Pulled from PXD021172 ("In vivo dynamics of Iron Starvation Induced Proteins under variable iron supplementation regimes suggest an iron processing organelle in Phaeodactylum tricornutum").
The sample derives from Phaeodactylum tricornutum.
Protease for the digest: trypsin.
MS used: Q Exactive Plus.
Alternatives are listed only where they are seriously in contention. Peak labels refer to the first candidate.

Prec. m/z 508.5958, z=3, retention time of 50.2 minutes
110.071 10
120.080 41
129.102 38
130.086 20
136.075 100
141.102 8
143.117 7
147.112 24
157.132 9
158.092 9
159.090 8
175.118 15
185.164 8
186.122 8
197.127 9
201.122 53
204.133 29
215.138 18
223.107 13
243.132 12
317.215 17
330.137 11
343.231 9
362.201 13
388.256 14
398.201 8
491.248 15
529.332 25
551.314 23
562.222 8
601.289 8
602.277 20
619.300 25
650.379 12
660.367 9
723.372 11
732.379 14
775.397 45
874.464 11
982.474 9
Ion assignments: 129.102 y(1)-H2O, 130.086 y(1)-NH3, 136.075 immonium Y, 147.112 y(1), 330.137 b(4), 362.201 y(3), 491.248 y(4), 601.289 y(5)-H2O, 602.277 y(5)-NH3, 619.300 y(5), 732.379 y(6), 982.474 y(8)
Call: GSNALVSYIQENTK
ID confidence: 0.99
Modifications: none | Precursor error: +1.9 ppm | Cleavages seen: 7 of 13 | Protein match: Delta-1-pyrroline-5-carboxylate synthase (P5CS, B7GBH2) | Position in protein: 515-528 | Species: Phaeodactylum tricornutum | Observed mass: 1522.766 Da | Order not shown by the fragments: G1-A4, L5-V6, S7-Y8, N12-T13